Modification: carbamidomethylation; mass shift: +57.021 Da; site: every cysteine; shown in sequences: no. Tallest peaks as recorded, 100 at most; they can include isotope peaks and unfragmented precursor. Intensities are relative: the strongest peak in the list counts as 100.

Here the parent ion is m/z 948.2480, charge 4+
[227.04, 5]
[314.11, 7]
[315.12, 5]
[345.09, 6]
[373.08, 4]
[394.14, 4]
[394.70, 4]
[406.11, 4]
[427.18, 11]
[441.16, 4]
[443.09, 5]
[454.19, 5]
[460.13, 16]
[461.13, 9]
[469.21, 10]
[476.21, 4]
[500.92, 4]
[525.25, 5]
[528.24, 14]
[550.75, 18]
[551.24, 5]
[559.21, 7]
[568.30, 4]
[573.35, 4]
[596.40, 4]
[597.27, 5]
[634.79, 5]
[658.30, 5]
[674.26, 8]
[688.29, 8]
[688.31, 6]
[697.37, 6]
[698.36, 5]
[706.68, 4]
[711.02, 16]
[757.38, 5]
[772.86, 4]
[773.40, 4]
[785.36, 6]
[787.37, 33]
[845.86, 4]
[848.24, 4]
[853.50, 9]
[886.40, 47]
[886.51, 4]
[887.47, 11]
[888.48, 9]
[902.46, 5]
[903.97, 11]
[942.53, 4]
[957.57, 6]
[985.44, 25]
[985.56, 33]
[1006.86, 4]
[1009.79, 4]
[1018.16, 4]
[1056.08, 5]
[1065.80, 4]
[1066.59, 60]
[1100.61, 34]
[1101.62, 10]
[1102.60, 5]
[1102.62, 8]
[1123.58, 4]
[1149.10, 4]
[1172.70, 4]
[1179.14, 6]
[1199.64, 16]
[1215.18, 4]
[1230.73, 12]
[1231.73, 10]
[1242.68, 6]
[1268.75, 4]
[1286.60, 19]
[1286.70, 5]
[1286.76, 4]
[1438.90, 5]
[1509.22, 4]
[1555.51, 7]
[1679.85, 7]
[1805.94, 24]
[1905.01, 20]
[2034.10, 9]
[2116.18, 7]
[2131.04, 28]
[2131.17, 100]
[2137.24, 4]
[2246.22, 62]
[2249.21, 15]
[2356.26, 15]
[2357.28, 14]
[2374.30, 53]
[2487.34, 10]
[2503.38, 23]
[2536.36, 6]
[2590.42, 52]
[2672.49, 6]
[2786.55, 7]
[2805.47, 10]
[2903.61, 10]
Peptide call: no confident match
Precursor neutral mass: 3788.963 Da

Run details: The sample analysed here came from Homo sapiens. Conditions of this sample: strain: FreeStyle 293-F; material: cells; treatment: GIP (1-42); dose: 1 µM; time: 10 min. The peptides come from proteins digested with trypsin. Fragment masses are of low resolution, good to about 0.5 m/z.